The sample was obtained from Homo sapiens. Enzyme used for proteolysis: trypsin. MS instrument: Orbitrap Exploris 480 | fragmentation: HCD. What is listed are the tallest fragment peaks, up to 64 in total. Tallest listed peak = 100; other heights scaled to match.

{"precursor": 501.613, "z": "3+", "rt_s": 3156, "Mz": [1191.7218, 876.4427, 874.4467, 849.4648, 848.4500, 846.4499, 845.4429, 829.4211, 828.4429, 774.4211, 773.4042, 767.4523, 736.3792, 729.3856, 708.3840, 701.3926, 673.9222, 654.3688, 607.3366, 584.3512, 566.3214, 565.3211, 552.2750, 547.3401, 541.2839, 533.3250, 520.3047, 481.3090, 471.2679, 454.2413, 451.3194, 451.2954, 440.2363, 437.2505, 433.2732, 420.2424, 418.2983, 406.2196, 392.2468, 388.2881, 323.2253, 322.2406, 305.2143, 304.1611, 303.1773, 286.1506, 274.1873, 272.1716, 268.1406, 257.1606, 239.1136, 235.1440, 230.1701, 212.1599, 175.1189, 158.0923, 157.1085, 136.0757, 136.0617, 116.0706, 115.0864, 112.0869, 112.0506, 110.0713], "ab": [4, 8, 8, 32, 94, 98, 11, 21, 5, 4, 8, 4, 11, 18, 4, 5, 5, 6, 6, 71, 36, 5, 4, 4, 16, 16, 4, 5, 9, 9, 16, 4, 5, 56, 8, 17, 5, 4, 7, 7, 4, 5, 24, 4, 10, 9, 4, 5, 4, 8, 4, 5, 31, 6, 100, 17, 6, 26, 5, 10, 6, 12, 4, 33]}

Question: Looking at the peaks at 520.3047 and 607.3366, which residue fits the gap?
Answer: The two peaks differ by 87.0319; this matches serine (S), residue mass 87.0320.

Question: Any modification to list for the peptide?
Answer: Yes, specifically a TMTpro tag on the N-terminus.

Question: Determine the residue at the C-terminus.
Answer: The residue is arginine (R).

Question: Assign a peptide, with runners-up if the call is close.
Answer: [+304.2071]-QSSELITHQR (99%)

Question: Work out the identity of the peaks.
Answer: 175.12 y1; 110.07 imm(H); 849.46 b5; 305.21 cleaved tag; 158.09 y1-NH3; 541.28 y4; 112.09 imm(R-NH3); 736.38 b4; 303.18 y2; 286.15 y2-NH3; 433.27 b1; 157.11 y1-H2O; 654.37 y5; 607.34 b3; 440.24 y3; 767.45 y6; 520.30 b2; 708.38 a4

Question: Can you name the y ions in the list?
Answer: y1, y2, y3, y4, y5 and y6.

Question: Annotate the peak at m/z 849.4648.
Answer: The signal at m/z 849.4648 is annotated b5: the first 5 residues (QSSEL), charge 1+.

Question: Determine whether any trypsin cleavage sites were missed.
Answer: Count: 0.